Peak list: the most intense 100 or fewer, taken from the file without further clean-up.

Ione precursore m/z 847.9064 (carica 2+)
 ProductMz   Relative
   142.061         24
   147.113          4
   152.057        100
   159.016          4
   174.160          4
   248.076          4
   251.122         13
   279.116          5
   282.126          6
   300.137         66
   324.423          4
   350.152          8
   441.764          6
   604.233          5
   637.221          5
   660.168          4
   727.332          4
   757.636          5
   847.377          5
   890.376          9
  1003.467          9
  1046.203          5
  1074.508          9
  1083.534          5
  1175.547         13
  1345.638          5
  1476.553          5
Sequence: MFAGITAIDINEEDR
Probability: 90%
Mods: none
Monoisotopic mass: 1693.7981 Da
Bond coverage: 6 of 14
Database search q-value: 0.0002
Protein: Dynein heavy chain, cytoplasmic (dhc-1, Q19020)
Residues: 1624-1638
Measured neutral mass: 1693.798 Da
Peak assignments: 890.376 y7, 1003.467 y8, 1074.508 y9, 1175.547 y10, 1345.638 y12, 279.116 b2, 350.152 b3, 251.122 a2

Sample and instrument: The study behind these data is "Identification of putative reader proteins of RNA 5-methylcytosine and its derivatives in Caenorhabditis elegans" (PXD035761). Sample origin: Caenorhabditis elegans. Conditions of this sample: material: whole worm lysate, RNA bait pulldown; time: gravid adult; medium: NGM plates with E. coli HB101. The protein sample was treated with trypsin for digestion. Measured on Q Exactive. Processing: isotope clusters collapsed and converted to charge 1; other peaks left as measured.